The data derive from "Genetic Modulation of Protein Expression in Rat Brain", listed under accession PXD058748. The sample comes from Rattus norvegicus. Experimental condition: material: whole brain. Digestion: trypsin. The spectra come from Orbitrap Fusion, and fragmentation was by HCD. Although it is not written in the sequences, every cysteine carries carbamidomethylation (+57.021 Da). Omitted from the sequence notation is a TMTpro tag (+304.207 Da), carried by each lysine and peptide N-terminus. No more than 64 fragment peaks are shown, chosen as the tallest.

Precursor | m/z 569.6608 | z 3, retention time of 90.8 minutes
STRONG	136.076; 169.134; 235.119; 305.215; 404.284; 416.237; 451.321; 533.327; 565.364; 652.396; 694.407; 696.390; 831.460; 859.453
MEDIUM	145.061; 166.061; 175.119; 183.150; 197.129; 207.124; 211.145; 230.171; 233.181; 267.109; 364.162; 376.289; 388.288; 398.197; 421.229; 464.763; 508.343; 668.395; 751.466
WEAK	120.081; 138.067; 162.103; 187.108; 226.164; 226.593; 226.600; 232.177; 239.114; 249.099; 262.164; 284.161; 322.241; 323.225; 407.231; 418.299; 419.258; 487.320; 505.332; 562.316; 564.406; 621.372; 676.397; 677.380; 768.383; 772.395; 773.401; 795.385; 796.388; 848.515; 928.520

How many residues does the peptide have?
10 residues in total.

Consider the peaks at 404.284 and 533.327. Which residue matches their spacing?
A gap of 129.043 fits glutamate (E), residue mass 129.043.

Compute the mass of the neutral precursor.
Result 1705.961 Da; calc: (m/z − 1.00728) × 3.

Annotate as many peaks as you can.
136.076 = immonium Y, 145.061 = int SG, 169.134 = int PV-CO, 187.108 = int VS, 197.129 = int PV, 226.164 = y1^2+, 284.161 = int PVS, 305.215 = intact tag, 376.289 = a1, 404.284 = b1, 451.321 = y1, 505.332 = a2, 508.343 = y2, 533.327 = b2, 565.364 = y3, 652.396 = y4, 668.395 = a3, 696.390 = b3, 751.466 = y5, 831.460 = a4, 848.515 = y6, 859.453 = b4

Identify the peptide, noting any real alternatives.
- VEYYPVSGGK (0.99)

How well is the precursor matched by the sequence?
Against the calculated m/z of 569.6585, the error is +4.1 ppm.

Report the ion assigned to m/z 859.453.
The ion at m/z 859.453 is b4, corresponding to the first 4 residues (VEYY), charge 1+.

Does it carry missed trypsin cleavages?
It has none.

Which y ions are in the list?
y1, y2, y3, y4, y5 and y6.